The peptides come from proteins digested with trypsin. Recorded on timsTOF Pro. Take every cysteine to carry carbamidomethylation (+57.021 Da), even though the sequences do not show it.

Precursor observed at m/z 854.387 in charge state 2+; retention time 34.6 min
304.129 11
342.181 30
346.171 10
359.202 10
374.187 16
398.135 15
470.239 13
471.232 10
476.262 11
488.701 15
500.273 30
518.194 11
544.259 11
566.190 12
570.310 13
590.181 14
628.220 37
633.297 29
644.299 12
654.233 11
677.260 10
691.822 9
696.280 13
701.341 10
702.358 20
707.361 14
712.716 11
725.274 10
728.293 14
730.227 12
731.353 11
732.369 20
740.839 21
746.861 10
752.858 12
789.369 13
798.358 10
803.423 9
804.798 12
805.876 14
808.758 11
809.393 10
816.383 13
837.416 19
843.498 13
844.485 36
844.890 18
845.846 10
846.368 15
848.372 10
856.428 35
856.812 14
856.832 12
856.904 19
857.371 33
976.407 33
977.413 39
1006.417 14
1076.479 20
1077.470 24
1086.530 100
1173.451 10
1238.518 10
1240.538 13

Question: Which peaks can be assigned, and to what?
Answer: 342.18 b_3 | 470.24 b_4 | 488.70 y_8++ | 500.27 y_4 | 633.30 b_5 | 701.34 y_6 | 732.37 b_6 | 798.36 y_7-H2O | 805.88 y_13++ | 816.38 y_7 | 976.41 y_8 | 977.41 y_8 M+1 | 1238.52 y_10

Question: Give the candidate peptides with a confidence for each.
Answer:
#1 PMLQYVCDNSPEVR - 0.99

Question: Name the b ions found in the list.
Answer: b3, b4, b5 and b6.

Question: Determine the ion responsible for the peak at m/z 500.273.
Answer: That's y_4 at m/z 500.273, in other words the last 4 residues (PEVR), charge 1+.

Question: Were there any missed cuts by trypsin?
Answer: No site was missed.

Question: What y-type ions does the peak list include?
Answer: y4, y6, y7, y8, y10 and y13.